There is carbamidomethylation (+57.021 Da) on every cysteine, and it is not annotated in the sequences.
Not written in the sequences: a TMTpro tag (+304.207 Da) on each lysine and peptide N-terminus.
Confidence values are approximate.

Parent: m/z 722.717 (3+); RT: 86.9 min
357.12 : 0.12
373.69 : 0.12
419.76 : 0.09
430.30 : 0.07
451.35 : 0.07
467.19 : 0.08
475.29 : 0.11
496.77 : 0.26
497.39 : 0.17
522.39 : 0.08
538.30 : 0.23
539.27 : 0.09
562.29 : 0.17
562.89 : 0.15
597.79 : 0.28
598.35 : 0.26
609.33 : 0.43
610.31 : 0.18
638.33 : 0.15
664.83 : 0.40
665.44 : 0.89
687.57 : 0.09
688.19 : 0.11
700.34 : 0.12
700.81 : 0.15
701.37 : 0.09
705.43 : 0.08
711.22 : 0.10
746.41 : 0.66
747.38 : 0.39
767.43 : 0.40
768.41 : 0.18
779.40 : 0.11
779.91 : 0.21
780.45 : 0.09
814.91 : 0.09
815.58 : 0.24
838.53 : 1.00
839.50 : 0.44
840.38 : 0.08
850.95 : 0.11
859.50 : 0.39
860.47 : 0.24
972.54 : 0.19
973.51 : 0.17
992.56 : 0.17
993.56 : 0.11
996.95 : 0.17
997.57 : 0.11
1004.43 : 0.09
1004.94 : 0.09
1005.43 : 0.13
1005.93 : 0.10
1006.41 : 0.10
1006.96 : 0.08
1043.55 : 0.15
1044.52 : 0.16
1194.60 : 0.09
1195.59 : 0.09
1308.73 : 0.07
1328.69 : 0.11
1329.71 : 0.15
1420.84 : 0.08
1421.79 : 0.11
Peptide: GIYEAPGMALLHAAYER
Confidence in the match: 0.99
Calculated mass: 2165.1264 Da; Matched intensity: 63%; Bond coverage: 12 of 16; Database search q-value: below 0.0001; Protein: Argininosuccinate synthase (argG, A0A291QN92); Protein positions: 290-306; Observed mass: 2165.129 Da; Stretches of unproven order: G1-I2, P6-G7, Y15-R17
Fragment annotation: y6++ = 373.69 | y7++ = 430.30 | y3 = 467.19 | b2 = 475.29 | y9++ = 522.39 | y4 = 538.30 | y4 13C = 539.27 | b8++ = 562.29 | b9++ = 597.79 | y5 = 609.33 | y5 13C = 610.31 | b3 = 638.33 | y12++ = 664.83 | y13++ = 700.34 | b11++ = 711.22 | y6 = 746.41 | y6 13C = 747.38 | b4 = 767.43 | b4 13C = 768.41 | b12++ = 779.91 | b13++ = 814.91 | b5 = 838.53 | b5 13C = 839.50 | b14++ = 850.95 | y7 = 859.50 | y7 13C = 860.47 | y8 = 972.54 | b7 = 992.56 | b7 13C = 993.56 | y9 = 1043.55 | b9 = 1194.60 | b9 13C = 1195.59 | y12 = 1328.69 | b11 = 1420.84

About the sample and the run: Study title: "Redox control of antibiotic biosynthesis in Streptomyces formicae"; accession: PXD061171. Source species: Streptomyces formicae. Experimental condition: material: whole-cell biomass; medium: SFM agar; time: 5 days growth. Digestion of the proteins employed trypsin. These are CID spectra acquired on Orbitrap Eclipse. Expect fragment mass errors of up to 0.5 m/z.